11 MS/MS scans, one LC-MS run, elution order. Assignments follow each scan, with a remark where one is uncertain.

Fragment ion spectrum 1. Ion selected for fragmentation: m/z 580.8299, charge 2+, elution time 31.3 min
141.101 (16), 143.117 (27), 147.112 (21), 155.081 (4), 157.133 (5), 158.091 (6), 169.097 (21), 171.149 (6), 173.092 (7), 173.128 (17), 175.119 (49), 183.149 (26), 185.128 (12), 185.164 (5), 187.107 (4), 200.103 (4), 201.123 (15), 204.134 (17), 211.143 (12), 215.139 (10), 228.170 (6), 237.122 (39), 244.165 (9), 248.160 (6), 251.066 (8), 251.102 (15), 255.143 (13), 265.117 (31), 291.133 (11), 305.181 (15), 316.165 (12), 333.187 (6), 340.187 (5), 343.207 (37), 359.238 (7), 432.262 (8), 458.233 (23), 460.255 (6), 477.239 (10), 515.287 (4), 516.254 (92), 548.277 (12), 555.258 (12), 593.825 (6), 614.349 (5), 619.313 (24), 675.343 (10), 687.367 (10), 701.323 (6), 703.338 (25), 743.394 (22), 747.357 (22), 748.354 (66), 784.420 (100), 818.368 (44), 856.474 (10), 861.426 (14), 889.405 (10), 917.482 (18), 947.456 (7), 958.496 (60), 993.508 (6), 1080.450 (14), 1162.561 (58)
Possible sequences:
- TK[Methyl]DGVVEITGK (low)
Observed mass: 1159.645 Da
Identified fragments:
y1: 147.112
y2-17: 187.107
y2: 204.134
b2: 244.165
y3: 305.181
b6: 614.349
b7: 743.394
b8: 856.474

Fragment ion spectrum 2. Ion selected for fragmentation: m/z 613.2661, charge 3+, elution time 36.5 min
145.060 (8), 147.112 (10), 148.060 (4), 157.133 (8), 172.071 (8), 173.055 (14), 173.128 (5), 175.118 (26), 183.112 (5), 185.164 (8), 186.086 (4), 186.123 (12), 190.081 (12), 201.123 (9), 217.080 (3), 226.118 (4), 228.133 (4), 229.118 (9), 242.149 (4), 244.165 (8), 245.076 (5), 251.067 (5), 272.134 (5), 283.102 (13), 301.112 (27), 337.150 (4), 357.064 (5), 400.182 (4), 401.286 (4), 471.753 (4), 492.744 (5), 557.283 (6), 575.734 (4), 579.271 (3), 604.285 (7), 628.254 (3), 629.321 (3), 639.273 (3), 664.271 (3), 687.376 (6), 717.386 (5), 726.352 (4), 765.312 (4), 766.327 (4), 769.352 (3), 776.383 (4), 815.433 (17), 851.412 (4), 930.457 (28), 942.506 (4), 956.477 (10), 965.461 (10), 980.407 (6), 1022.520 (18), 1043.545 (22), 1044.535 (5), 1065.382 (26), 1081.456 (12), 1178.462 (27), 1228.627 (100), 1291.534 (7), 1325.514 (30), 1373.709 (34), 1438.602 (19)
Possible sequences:
- DGQVIN[Deamidated]ETSQHHDDLE (high)
Share of listed intensity explained: 21%; Observed mass: 1836.776 Da
Identified fragments:
a2: 145.060
y1: 148.060
b2: 173.055
b3-18: 283.102
b3: 301.112
b4: 400.182
y5: 628.254
y6: 765.312
y8: 980.407
y9: 1081.456
y11: 1325.514
y12: 1438.602

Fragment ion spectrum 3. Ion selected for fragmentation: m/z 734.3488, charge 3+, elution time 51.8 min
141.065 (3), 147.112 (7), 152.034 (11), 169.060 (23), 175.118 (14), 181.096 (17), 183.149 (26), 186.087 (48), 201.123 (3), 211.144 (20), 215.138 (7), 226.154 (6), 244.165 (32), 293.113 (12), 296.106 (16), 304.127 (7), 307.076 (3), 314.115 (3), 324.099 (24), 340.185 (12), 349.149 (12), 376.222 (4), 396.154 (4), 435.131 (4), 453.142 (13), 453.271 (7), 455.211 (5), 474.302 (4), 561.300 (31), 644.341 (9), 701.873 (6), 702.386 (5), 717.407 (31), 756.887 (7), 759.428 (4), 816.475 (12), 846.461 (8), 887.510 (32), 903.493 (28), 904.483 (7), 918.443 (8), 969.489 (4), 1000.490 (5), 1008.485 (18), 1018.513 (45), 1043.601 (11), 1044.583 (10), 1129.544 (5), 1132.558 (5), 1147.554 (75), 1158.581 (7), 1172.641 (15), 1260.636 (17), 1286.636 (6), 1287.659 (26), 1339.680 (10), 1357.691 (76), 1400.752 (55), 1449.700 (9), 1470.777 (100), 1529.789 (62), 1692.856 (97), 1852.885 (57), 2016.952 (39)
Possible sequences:
- GQYC[Carbamidomethyl]YELDEK[Formyl]AVRPGYPK (high)
Share of listed intensity explained: 52%; Observed mass: 2200.025 Da
Identified fragments:
y1: 147.112
b2-17: 169.060
b2: 186.087
y2-18: 226.154
y2: 244.165
int YE: 293.113
int YC[Carbamidomethyl]-28: 296.106
int YC[Carbamidomethyl]: 324.099
b3: 349.149
int C[Carbamidomethyl]YE-18: 435.131
int C[Carbamidomethyl]YE: 453.142
y5: 561.300
y11(2+): 644.341
y6: 717.407
y13-17(2+): 756.887
y7: 816.475
y8: 887.510
y15-17(2+): 918.443
y16(2+): 1008.485
y9: 1043.601
y10: 1172.641
y11: 1287.659
y12: 1400.752
y13: 1529.789
y14: 1692.856
y15: 1852.885

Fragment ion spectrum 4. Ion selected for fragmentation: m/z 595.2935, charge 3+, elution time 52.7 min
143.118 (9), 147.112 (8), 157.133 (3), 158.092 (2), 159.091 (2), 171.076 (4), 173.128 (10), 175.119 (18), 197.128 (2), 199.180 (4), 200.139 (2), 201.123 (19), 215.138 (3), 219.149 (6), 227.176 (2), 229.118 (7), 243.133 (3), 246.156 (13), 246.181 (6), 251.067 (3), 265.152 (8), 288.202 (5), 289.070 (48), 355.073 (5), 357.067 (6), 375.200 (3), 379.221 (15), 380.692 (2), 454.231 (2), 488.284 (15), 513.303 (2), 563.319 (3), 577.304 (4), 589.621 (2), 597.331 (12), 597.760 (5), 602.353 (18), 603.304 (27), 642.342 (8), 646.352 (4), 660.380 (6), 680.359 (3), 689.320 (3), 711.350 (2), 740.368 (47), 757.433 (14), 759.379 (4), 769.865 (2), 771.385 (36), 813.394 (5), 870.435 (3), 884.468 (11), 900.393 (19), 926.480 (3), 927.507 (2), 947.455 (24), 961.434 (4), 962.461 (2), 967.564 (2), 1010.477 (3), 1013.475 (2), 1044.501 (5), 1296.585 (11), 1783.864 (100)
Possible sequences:
- K[Methyl]QELEEIC[Carbamidomethyl]HDLEAR (high)
Share of listed intensity explained: 51%; Observed mass: 1782.859 Da
Identified fragments:
y1-17: 158.092
y1: 175.119
y2: 246.156
y3: 375.200
y4: 488.284
b4: 513.303
prec-17(3+): 589.621
y5: 603.304
b5: 642.342
y6: 740.368
b12(2+): 769.865
b6: 771.385
b7: 884.468
y7: 900.393
y8: 1013.475
b8: 1044.501
b10: 1296.585
prec: 1783.864

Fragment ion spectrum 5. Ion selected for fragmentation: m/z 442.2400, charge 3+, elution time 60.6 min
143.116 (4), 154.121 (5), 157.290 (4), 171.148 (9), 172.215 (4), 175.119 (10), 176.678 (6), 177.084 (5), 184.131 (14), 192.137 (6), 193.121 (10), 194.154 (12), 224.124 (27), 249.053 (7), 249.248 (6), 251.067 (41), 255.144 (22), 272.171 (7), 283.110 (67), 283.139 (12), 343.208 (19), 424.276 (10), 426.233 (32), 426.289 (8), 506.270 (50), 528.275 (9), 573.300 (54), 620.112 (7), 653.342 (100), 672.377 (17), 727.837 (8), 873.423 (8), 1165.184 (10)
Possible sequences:
- K[Methyl]APDFVFYAPR (high)
Share of listed intensity explained: 51%; Observed mass: 1323.698 Da
Identified fragments:
y1: 175.119
y2-17: 255.144
y2: 272.171
y3: 343.208
b4: 426.233
y4: 506.270
b5: 573.300
y5: 653.342
b6: 672.377

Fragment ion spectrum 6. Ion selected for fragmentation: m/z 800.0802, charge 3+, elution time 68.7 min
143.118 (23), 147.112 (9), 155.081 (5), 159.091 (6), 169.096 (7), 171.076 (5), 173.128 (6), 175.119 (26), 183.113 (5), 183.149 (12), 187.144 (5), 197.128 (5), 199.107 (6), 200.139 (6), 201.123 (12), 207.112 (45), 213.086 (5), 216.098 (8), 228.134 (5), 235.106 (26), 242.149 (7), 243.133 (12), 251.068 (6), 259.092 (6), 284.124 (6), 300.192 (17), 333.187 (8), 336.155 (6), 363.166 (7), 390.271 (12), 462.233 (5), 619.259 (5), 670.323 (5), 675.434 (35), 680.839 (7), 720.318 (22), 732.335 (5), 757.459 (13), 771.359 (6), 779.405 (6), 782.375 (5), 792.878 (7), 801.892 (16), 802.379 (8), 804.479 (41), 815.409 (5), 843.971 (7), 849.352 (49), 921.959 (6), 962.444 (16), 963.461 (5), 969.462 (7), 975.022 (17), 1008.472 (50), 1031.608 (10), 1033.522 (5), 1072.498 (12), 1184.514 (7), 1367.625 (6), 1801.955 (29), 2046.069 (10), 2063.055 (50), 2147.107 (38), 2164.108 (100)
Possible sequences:
- AYTNFDAERDALNIETAIK[Methyl]TK (moderate)
- AYTNFDAERDALNIETAIKTK[Methyl] (very low)
The fragments leave the site open.
Observed mass: 2397.219 Da
Identified fragments (first sequence):
y1: 147.112
int LN-28: 200.139
a2: 207.112
int TN: 216.098
int LN: 228.134
b2: 235.106
int IE: 243.133
b3: 336.155
int TNF: 363.166
y3: 390.271
b11-17(2+): 619.259
y6: 675.434
b13-18(2+): 732.335
y7: 804.479
y15(2+): 843.971
y17(2+): 975.022
y9: 1031.608
b12: 1367.625
y16: 1801.955
y18-17: 2046.069
y18: 2063.055
y19-17: 2147.107
y19: 2164.108

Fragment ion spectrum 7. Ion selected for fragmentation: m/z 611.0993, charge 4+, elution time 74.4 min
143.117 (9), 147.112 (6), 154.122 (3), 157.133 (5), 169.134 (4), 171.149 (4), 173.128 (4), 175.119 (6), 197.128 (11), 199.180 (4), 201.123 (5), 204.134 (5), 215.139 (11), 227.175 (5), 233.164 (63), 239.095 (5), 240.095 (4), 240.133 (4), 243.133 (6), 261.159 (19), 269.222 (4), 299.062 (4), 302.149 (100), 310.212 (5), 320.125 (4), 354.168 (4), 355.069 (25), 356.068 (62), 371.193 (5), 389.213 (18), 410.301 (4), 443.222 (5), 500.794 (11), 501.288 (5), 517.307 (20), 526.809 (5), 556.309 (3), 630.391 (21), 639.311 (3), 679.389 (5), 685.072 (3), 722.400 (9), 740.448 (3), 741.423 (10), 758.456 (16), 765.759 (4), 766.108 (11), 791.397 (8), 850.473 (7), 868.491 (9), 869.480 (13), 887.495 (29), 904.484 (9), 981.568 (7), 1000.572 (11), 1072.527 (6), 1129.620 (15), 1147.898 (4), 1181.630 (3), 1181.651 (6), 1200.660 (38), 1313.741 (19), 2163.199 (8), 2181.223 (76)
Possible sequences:
- FLEQQNK[Methyl]ILLAELEQLKGQGK (moderate)
- FLE[Methyl]QQNKILLAELEQLKGQGK (very low)
The fragments leave the site open.
Observed mass: 2440.368 Da
Identified fragments (first sequence):
y1: 147.112
int IL-28: 199.180
y2: 204.134
int LE-28: 215.139
int IL: 227.175
a2: 233.164
int LE: 243.133
b2: 261.159
int LEQ: 371.193
y4: 389.213
b7-17(2+): 443.222
y9(2+): 500.794
y5: 517.307
b9-17(2+): 556.309
y6: 630.391
y7-17: 741.423
y7: 758.456
b20(3+): 765.759
y8-18: 869.480
y8: 887.495
y9: 1000.572
y10: 1129.620
y11: 1200.660
y12: 1313.741
y19-18: 2163.199
y19: 2181.223

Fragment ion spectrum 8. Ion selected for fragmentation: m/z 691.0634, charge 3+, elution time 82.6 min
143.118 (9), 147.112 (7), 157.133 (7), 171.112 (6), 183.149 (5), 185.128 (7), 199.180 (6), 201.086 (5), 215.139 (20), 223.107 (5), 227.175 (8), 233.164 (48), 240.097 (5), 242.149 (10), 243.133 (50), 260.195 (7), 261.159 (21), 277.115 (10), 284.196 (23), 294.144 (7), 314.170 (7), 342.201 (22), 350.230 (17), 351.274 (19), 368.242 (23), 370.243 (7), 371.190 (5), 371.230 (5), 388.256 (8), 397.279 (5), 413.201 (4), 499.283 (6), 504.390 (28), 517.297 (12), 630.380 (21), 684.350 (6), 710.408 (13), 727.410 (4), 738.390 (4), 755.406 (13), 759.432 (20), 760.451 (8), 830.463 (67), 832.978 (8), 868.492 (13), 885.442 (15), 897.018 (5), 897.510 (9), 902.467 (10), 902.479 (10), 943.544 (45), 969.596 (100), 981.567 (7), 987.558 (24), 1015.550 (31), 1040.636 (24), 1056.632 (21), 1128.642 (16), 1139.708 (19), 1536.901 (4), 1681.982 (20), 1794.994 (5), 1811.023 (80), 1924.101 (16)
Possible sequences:
- FLEQQNK[Methyl]ILLAELEQLK (moderate)
Observed mass: 2070.168 Da
Identified fragments:
y1: 147.112
int LA-28: 157.133
int LA: 185.128
int IL-28: 199.180
int AE: 201.086
int LE-28: 215.139
int IL: 227.175
a2: 233.164
int QL: 242.149
int LE: 243.133
y2: 260.195
b2: 261.159
int LAE: 314.170
y3-18: 370.243
int LEQ: 371.190
y3-17: 371.230
y3: 388.256
y4-18: 499.283
y4: 517.297
y5: 630.380
y6: 759.432
y7: 830.463
y14-17(2+): 832.978
b7-17: 885.442
y15-18(2+): 897.018
b7: 902.479
y8: 943.544
a8: 987.558
b8: 1015.550
y9: 1056.632
b9: 1128.642
b13-18: 1536.901
y14: 1681.982
y15: 1811.023
y16: 1924.101

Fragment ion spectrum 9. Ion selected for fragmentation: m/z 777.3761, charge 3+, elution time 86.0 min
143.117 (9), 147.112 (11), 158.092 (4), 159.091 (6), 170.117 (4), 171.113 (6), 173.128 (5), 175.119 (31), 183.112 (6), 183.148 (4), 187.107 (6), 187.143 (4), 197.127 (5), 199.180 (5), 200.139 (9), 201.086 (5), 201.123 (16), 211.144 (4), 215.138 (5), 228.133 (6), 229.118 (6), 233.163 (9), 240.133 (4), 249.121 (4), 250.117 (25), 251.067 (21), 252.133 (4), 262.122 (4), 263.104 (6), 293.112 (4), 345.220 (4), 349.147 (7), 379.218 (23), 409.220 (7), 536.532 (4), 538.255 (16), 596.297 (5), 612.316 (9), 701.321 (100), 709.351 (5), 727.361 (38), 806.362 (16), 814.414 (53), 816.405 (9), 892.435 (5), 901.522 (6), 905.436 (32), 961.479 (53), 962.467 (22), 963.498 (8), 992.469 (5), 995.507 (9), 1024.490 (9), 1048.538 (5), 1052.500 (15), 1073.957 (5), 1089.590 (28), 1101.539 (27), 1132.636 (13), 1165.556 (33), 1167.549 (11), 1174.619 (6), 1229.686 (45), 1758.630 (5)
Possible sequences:
- NYAEAK[Methyl]DVFLGM[Oxidation]FLYEYAR (moderate)
- NYAE[Methyl]AKDVFLGM[Oxidation]FLYEYAR (very low)
- NYAEAKD[Methyl]VFLGM[Oxidation]FLYEYAR (very low)
The fragments leave the site open.
Observed mass: 2329.106 Da
Identified fragments (first sequence):
int LG-28: 143.117
y1-17: 158.092
int LG: 171.113
y1: 175.119
int AE: 201.086
a2: 250.117
int YE: 293.112
b3: 349.147
y3: 409.220
y4: 538.255
y5: 701.321
b7: 806.362
y6: 814.414
b8: 905.436
y7: 961.479
b9: 1052.500
y9-64: 1101.539
y9: 1165.556

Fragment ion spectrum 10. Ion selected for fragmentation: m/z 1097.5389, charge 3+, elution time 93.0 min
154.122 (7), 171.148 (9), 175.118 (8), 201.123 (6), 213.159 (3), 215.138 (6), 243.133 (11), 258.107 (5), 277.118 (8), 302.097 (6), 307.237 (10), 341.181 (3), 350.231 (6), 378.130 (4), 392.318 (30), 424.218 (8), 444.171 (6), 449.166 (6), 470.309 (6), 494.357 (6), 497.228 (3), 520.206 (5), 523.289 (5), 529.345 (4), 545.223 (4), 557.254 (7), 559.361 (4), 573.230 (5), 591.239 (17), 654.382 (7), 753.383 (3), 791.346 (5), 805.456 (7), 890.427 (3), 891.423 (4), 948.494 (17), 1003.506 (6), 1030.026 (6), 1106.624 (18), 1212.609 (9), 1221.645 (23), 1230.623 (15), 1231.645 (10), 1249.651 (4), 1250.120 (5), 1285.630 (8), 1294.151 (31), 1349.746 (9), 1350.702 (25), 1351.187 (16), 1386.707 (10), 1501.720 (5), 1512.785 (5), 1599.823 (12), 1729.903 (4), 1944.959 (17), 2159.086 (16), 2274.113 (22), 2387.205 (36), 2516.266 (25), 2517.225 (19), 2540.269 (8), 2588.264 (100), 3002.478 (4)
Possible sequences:
- AAFDDAIAELDTLSEESYKDSTLIM[Dioxidation]QLLR (high)
Share of listed intensity explained: 47%; Observed mass: 3289.595 Da
Identified fragments:
y1: 175.118
int LS: 201.123
int TL: 215.138
int EL: 243.133
int DDA: 302.097
int FDD: 378.130
int AFDD: 449.166
b5: 520.206
y4: 529.345
b6-18: 573.230
b6: 591.239
y6: 805.456
y9: 1106.624
y10: 1221.645
y21-17(2+): 1250.120
y22-17(2+): 1285.630
y22(2+): 1294.151
y11: 1349.746
y23(2+): 1350.702
y12: 1512.785
y13: 1599.823
y16: 1944.959
y18: 2159.086
y19: 2274.113
y20: 2387.205
y21: 2516.266

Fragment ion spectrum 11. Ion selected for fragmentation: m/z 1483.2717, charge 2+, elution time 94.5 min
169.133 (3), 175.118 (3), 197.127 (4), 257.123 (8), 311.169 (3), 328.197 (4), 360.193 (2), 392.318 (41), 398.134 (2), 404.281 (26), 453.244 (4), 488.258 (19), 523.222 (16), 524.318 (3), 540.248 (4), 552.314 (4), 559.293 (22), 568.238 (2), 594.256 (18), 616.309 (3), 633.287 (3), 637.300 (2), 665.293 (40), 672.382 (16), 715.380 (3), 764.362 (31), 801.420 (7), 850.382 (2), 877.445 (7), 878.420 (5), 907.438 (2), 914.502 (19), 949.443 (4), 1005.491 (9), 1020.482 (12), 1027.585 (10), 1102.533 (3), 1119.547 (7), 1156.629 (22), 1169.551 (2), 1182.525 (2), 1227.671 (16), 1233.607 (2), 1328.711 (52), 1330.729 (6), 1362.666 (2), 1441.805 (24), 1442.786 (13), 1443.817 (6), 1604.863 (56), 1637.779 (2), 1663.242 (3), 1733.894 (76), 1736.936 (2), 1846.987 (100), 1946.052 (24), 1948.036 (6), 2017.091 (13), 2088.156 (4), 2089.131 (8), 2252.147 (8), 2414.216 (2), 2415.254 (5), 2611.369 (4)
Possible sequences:
- VGAGAPVYM[Dioxidation]AAVLEYLTAEILELAGNAAR (high)
Share of listed intensity explained: 73%; Observed mass: 2964.529 Da
Identified fragments:
int PV-28: 169.133
y1: 175.118
int PV: 197.127
int NAA: 257.123
int PVY: 360.193
int YM[Dioxidation]A: 398.134
b6: 453.244
y5: 488.258
int PVYM[Dioxidation]: 523.222
a7: 524.318
b7: 552.314
y6: 559.293
int PVYM[Dioxidation]A: 594.256
int PVYM[Dioxidation]AA: 665.293
y7: 672.382
b8: 715.380
y8: 801.420
y9: 914.502
b10: 949.443
b11: 1020.482
y10: 1027.585
b12: 1119.547
y11: 1156.629
y12: 1227.671
y13: 1328.711
y14: 1441.805
y15: 1604.863
y16: 1733.894
y17: 1846.987
y18: 1946.052
y19: 2017.091
y22: 2414.216

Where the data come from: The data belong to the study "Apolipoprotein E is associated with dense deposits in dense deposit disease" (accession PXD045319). In terms of species, the sample is from Homo sapiens. Sample conditions: material: laser-microdissected glomeruli (FFPE kidney biopsy); clinical group: dense deposit disease. Digestion of the proteins employed trypsin.